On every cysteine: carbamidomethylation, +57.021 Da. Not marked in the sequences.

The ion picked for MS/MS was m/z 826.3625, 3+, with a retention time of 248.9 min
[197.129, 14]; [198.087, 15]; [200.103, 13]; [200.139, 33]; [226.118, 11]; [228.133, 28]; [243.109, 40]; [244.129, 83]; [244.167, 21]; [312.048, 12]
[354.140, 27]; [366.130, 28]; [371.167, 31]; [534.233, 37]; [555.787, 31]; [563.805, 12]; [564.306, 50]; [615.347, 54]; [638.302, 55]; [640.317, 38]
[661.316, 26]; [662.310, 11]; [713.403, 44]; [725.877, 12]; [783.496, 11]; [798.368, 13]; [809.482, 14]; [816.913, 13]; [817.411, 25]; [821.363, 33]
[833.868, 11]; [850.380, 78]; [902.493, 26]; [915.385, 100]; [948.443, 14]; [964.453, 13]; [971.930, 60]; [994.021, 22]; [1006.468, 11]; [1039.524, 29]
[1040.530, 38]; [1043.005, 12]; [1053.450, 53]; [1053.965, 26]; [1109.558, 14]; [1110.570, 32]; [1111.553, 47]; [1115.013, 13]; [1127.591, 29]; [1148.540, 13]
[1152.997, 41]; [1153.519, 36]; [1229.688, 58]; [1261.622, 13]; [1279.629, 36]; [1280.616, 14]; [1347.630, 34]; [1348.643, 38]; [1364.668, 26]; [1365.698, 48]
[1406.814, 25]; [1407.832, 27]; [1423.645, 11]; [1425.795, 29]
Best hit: (+43.01)-QAQYLGMSCDGPFKPDHYRY isolated at M+1 (90%)
Mods: carbamylation on the N-terminus; Elemental formula: C109H154N30O33S2; Source protein: Adenosylhomocysteinase (AHCY, P23526); Measured neutral mass: 2476.066 Da (M+1 peak); Residues the ladder does not order: G6-M7, S8-D10, G11-K14, P15-D16, H17-Y20
Peak identities: 638.302 (y4), 850.380 (y6 +PD), 1279.629 (y10), 640.317 (y10^2), 821.363 (y13^2 +SCD), 915.385 (y15^2 +GM), 971.930 (y16^2 +L), 1053.450 (y17^2 +Y), 1152.997 (y19^2 +AQ), 243.109 (b2 +(+43.01)-QA), 371.167 (b3 +Q), 534.233 (b4 +Y), 1261.622 (y10-H2O), 354.140 (b3-NH3)

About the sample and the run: Organism of origin: Homo sapiens. Experimental condition: material: cell lysate tryptic digest; method: 1D RP UHPLC-MS/MS, 600 min gradient. For these spectra the fragmentation method was HCD.